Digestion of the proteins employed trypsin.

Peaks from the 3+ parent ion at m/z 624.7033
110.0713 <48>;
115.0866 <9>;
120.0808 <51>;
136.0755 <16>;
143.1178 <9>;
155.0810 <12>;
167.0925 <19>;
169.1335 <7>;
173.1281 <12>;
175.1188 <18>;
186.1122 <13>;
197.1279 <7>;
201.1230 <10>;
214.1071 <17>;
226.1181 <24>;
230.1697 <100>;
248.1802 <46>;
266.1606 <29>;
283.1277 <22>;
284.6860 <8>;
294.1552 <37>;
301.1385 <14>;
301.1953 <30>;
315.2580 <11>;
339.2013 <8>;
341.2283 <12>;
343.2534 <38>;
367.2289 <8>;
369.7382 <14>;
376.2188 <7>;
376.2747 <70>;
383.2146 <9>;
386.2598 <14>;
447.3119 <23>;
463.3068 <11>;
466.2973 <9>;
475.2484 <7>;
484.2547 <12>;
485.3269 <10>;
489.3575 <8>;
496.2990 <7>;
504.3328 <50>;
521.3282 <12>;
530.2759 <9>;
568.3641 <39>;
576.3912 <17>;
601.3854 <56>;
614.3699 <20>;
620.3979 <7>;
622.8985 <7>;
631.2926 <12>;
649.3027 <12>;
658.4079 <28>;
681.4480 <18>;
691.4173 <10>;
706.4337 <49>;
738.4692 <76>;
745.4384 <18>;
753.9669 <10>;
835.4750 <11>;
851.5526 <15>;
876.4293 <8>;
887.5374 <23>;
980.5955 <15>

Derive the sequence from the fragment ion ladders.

Since the precursor at m/z 624.7033 has charge 3+, its neutral mass is 1871.088 Da.

y ions: C-terminus first, starting mass water plus a proton (19.018):
y1 376.2747: +357.2569 = K(+229.16)
y2 447.3119: +71.0372 = A
y3 504.3328: +57.0209 = G
y4 601.3854: +97.0526 = P
y5 658.4079: +57.0225 = G
y6 745.4384: +87.0305 = S
Difference between MH+ and the last y ion: 1126.66 = a gap, not read here

Beginning at a proton (1.007), read the b ions from the N-terminus:
b1 343.2534: +342.2461 = L/I with the terminal +229.16
b3 568.3641: +225.1107 = perhaps P + Q (order unknown)
b4 681.4480: +113.0839 = L/I
b5 738.4692: +57.0212 = G
b6 851.5526: +113.0834 = L/I
b7 980.5955: +129.0429 = E

Given the precursor mass, the b ion at 980.5955 and the y ion at 745.4384 break bonds that are 147.07 apart: F

That gives (tmt)-L<gap 225.1107>LGLEFSGPGAK(tmt); these steps do not settle the rest. Mass does not tell L from I, so L stands for either.

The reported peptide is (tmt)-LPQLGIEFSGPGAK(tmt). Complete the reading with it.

- PQ: calculated 225.111, observed 225.1107
Its calculated mass is 1871.092 Da, and the precursor gives 1871.088.

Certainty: near certain
Explained peaks: 230.1697 (cleaved tag); 738.4692 (b5); 376.2747 (y1); 601.3854 (y4); 120.0808 (F immonium); 504.3328 (y3); 568.3641 (b3); 343.2534 (b1); 301.1953 (y4++); 658.4079 (y5); 226.1181 (PGA internal); 447.3119 (y2); 681.4480 (b4); 745.4384 (y6); 851.5526 (b6); 980.5955 (b7); 315.2580 (a1); 339.2013 (PQL internal)